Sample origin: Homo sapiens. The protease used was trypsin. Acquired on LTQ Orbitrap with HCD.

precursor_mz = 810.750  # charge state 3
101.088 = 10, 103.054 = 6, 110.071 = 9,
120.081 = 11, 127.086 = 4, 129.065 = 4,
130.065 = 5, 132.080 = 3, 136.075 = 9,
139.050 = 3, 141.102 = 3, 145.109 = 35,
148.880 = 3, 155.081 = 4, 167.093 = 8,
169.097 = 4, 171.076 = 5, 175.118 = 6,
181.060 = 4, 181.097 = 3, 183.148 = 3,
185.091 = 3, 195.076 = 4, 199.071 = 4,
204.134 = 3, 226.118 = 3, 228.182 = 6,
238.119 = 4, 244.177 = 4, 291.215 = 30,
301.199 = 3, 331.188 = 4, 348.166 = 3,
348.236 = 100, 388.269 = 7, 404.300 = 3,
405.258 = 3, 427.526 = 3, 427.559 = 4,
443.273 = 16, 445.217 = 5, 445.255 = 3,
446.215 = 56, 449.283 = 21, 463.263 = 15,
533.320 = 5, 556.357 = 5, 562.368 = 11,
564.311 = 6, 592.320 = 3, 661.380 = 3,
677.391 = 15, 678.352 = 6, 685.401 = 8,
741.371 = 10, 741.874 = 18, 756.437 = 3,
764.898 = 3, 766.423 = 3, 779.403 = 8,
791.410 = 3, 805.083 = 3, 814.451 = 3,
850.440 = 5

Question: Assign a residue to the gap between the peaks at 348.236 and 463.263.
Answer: That is a gap of 115.027, so it matches aspartate (D) (residue mass 115.027).

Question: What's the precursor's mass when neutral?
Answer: M = (m/z − 1.00728) × 3 = 2429.228 Da.

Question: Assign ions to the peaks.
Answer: 291.22 [y1], 348.24 [y2], 463.26 [y3], 564.31 [y4], 678.35 [y5], 779.40 [y6], 850.44 [y7], 331.19 [b1], 446.22 [b2], 741.37 [b10++], 445.26 [y3-H2O], 805.08 [precursor-NH3+++], 533.32 [internal-PYK[+144.1021]], 661.38 [internal-PYK[+144.1021]Q], 120.08 [imm(F)], 136.08 [imm(Y)], 145.11 [cleaved tag], 741.87 [b10++ 13C]

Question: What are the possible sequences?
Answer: [+144.1021]-WDPYK[+144.1021]QGFGNVATNTDGK[+144.1021] (prob. 99%)

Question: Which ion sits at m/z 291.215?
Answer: The ion y1 gives the peak at m/z 291.215; it corresponds to the last residue (K), charge 1+.